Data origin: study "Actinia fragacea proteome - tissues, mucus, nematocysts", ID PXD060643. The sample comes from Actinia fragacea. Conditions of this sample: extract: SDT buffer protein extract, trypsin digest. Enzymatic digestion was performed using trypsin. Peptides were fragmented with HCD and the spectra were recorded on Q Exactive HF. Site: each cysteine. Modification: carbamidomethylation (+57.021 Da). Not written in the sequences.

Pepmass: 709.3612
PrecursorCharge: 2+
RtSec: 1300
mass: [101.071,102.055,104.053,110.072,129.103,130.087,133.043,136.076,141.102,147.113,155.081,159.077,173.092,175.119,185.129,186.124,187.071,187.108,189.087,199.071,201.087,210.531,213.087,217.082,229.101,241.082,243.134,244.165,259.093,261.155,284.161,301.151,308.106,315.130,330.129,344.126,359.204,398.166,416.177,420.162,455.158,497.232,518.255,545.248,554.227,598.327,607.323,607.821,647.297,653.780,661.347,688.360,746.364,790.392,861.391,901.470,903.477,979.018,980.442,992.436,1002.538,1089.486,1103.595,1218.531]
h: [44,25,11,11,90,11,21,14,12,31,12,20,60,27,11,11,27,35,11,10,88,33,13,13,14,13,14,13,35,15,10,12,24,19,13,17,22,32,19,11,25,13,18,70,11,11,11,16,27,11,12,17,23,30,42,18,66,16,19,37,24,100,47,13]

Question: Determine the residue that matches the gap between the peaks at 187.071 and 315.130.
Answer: For a gap of 128.059, the match is glutamine (Q), with residue mass 128.059.

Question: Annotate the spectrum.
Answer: y1-H2O = 129.10 | y7 = 903.48 | y9 = 1103.60 | imm Q = 101.07 | b4-H2O = 398.17 | y1 = 147.11 | y6 = 790.39 | b2 = 187.07 | imm E = 102.06 | y8 = 1002.54 | a2 = 159.08 | b3 = 315.13 | b4 = 416.18 | y10-NH3²⁺ = 607.82 | b5-H2O = 497.23 | internal AQT = 301.15 | y5 = 661.35 | y1-NH3 = 130.09 | y10-H2O²⁺ = 607.32

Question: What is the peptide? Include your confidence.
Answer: DAQTVIEEQEKK
How sure: 99%
Probably co-isolated: AEEPMDVEQENK (2+), giving b2 = 201.09 | y2 = 261.16 | b3 = 330.13 | y4 = 518.26 | y5 = 647.30 | y6 = 746.36 | y7 = 861.39 | y8 = 992.44 | y9 = 1089.49 | y10 = 1218.53